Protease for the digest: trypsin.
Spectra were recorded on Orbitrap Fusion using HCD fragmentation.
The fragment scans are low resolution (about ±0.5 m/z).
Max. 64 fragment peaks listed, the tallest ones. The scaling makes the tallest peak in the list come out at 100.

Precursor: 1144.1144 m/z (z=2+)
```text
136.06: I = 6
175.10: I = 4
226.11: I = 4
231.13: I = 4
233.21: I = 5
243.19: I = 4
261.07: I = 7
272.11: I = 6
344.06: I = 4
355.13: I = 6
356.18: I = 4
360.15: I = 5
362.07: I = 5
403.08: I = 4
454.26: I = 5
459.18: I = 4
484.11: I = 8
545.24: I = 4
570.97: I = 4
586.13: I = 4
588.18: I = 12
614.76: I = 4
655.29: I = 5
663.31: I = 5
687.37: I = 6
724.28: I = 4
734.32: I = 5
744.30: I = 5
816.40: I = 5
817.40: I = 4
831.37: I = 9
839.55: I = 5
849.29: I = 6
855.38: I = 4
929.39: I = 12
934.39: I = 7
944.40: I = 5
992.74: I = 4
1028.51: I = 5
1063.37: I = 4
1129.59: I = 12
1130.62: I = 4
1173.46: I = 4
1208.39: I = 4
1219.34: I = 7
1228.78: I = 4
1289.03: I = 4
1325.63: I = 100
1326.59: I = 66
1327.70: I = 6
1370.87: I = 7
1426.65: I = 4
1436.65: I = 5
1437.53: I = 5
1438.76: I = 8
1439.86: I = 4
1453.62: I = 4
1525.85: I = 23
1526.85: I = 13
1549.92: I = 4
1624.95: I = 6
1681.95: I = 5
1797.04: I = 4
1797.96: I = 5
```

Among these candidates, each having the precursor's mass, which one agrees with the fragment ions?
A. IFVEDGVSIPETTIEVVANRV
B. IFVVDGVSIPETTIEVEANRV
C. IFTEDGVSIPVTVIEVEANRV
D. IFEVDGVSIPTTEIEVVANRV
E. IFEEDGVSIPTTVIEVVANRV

C, IFTEDGVSIPVTVIEVEANRV.

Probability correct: 99%
Ions assigned:
233.21  a2
243.19  b2-H2O
261.07  b2
344.06  b3-H2O
362.07  b3
459.18  y4
588.18  y5 or b5-H2O
614.76  y11 2+
687.37  y6
734.32  a7
744.30  b7-H2O
816.40  y7
831.37  b8-H2O
849.29  b8
929.39  y8
934.39  a9
944.40  b9-H2O
1028.51  y9
1129.59  y10
1228.78  y11
1325.63  y12
1326.59  y12 13C
1438.76  y13
1439.86  y13 13C
1453.62  b14-H2O
1525.85  y14
1526.85  y14 13C
1624.95  y15
1797.04  y17